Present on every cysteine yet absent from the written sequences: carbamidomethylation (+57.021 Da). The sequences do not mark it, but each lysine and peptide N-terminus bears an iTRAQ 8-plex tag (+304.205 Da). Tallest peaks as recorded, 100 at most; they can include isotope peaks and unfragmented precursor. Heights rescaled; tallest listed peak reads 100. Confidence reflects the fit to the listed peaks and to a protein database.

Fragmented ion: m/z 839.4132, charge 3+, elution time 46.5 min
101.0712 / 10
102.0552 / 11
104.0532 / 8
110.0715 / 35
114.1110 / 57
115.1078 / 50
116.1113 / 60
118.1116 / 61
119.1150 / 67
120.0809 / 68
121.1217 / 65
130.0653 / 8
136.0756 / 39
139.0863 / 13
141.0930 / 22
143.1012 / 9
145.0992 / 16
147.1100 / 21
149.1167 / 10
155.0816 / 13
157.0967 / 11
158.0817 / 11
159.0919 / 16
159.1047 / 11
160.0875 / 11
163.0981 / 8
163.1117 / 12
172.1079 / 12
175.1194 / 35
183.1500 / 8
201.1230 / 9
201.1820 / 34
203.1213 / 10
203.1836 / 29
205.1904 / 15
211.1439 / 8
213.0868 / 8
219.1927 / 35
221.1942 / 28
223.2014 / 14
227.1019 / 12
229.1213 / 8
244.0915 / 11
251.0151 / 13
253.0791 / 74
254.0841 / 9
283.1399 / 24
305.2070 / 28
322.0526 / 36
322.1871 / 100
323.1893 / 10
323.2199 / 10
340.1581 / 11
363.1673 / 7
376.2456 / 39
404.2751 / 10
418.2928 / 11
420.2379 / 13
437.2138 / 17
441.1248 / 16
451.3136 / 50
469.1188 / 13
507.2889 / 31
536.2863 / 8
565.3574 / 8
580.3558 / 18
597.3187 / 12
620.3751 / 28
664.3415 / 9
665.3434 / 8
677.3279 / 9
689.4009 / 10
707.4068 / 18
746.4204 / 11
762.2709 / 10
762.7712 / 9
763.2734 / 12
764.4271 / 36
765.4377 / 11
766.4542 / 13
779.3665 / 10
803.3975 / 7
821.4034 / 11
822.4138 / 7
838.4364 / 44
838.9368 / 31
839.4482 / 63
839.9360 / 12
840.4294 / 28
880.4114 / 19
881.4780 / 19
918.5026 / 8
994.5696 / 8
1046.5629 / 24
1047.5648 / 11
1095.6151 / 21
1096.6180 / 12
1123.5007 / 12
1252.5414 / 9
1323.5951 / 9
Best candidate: AMLSGPGQFAENETNEVN[Deamidated]FR
Est. probability: 80%
Alternatives: AMLSGPGQFAENETN[Deamidated]EVNFR (confidence 10%)
These differ only in where the modification sits.
Observed mass: 2515.218 Da
Ions assigned (best match):
322.1871,y(2)
119.1150,reporter ion
121.1217,reporter ion
118.1116,reporter ion
116.1113,reporter ion
114.1110,reporter ion
115.1078,reporter ion
376.2456,b(1)
764.4271,b(5)
175.1194,y(1)
507.2889,b(2)
620.3751,b(3)
1046.5629,b(8)
283.1399,internal PGQ
880.4114,y(7)
707.4068,b(4)
437.2138,y(3)
1123.5007,y(9)
102.0552,imm. E
1047.5648,b(8) 13C
746.4204,b(5)-H2O
101.0712,imm. Q
779.3665,y(6)
689.4009,b(4)-H2O
323.1893,y(2) 13C
1252.5414,y(10)
1323.5951,y(11)
104.0532,imm. M
918.5026,b(7)
536.2863,y(4)

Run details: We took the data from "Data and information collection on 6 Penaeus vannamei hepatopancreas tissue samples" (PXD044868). Sample: Penaeus vannamei. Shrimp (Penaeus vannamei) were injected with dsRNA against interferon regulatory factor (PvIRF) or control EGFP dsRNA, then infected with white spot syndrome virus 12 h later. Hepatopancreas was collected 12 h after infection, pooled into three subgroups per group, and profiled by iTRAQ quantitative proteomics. Experimental condition: material: hepatopancreas; treatment: white spot syndrome virus infection; time: 12 h post infection. Digestion was done with trypsin. Analysis was carried out on Q Exactive HF.